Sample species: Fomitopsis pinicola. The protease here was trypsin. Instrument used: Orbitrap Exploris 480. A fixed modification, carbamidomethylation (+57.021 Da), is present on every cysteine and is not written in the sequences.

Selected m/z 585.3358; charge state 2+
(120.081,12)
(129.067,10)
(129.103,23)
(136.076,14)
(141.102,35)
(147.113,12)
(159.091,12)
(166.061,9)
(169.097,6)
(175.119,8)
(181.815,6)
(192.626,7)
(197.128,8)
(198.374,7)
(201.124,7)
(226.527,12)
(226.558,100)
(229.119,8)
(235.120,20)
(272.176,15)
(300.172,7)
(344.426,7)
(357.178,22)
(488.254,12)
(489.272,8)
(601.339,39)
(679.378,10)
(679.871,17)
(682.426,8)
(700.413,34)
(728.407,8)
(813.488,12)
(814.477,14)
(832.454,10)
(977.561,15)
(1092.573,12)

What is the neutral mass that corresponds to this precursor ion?
A neutral mass of 1168.657 Da follows from (m/z − 1.00728) × 2.

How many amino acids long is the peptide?
10 amino acid residues.

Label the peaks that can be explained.
y1 = 175.119, y4 = 488.254, y5 = 601.339, y6 = 700.413, y7 = 813.488, b2 = 229.119, b3 = 357.178, b6 = 682.426, b9-H2O = 977.561, a2 = 201.124

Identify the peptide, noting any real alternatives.
LDQLVIQQGR, almost certain

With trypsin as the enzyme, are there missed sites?
No missed cleavages.

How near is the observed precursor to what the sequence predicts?
The error is +0.5 ppm, given a calculated m/z of 585.3355.